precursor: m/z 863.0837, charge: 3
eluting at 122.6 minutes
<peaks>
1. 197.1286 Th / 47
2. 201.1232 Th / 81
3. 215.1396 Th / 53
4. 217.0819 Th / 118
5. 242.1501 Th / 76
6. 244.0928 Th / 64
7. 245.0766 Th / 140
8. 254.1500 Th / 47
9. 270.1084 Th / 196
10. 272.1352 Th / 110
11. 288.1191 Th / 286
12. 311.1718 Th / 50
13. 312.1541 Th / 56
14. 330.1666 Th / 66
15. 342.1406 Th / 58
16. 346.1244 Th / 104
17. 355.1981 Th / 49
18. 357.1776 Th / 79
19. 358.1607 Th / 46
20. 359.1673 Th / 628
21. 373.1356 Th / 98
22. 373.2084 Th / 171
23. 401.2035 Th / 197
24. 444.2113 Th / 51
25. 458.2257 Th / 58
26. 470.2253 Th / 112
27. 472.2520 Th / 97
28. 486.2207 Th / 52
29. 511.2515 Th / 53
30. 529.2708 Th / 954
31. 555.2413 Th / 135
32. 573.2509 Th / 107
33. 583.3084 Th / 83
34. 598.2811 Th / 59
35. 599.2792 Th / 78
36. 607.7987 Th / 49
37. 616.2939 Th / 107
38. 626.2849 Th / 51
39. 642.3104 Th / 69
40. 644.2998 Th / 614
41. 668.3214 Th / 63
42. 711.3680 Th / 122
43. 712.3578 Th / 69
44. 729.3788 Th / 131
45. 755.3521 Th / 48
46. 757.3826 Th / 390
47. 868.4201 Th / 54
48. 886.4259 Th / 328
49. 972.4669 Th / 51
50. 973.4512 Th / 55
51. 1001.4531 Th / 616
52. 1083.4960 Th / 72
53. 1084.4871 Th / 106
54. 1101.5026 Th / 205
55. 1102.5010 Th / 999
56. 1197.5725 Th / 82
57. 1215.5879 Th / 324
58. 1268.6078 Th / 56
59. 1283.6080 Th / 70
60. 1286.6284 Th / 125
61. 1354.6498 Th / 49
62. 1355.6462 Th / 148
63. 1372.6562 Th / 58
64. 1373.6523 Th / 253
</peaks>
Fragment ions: {"272.1352": "y2 +N[Ammonia-loss]R", "359.1673": "y3 +S", "472.2520": "y4 +I", "644.2998": "y6 +DG", "757.3826": "y7 +I", "886.4259": "y8 +E", "1001.4531": "y9 +D", "1102.5010": "y10 +T", "1215.5879": "y11 +L", "1286.6284": "y12 +A", "1373.6523": "y13 +S", "288.1191": "b3 +ATD", "401.2035": "b4 +L", "616.2939": "b6 +QS", "729.3788": "b7 +I", "972.4669": "b9 +QD", "1101.5026": "b10 +E", "1372.6562": "b13 +ISA", "342.1406": "y3-NH3", "626.2849": "y6-H2O", "868.4201": "y8-H2O", "1268.6078": "y12-H2O", "270.1084": "b3-H2O", "511.2515": "b5-H2O", "598.2811": "b6-H2O", "711.3680": "b7-H2O", "712.3578": "b7-NH3", "1083.4960": "b10-H2O", "1084.4871": "b10-NH3", "1197.5725": "b11-NH3", "1283.6080": "b12-H2O", "1354.6498": "b13-H2O", "373.2084": "a4", "197.1286": "int. LT-H2O", "201.1232": "int. SI", "215.1396": "int. LT", "217.0819": "int. TD", "242.1501": "int. LQ", "244.0928": "int. QD", "245.0766": "int. DE", "312.1541": "int. TDL-H2O", "330.1666": "int. TDL", "346.1244": "int. TDE", "357.1776": "int. DLQ", "358.1607": "int. DEI", "373.1356": "int. QDE", "444.2113": "int. DLQS", "458.2257": "int. TDLQ", "486.2207": "int. IQDE"}
Putative peptide: ATDLQSIQDEISALTDEIDGISN[Ammonia-loss]R (moderate, 70%); else something unlisted (very weak, 30%)

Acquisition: Species in the dataset: Escherichia coli and Bacillus subtilis subsp. subtilis 6051-HGW. Sample details: strain: ATCC 6051; material: cells; medium: Bacillus minimal medium with glucose; treatment: glucose-2-13C labeling; dose: 0% 13C2 glucose (natural abundance). The digesting enzyme was trypsin. Data were collected with HCD fragmentation on Q Exactive Plus.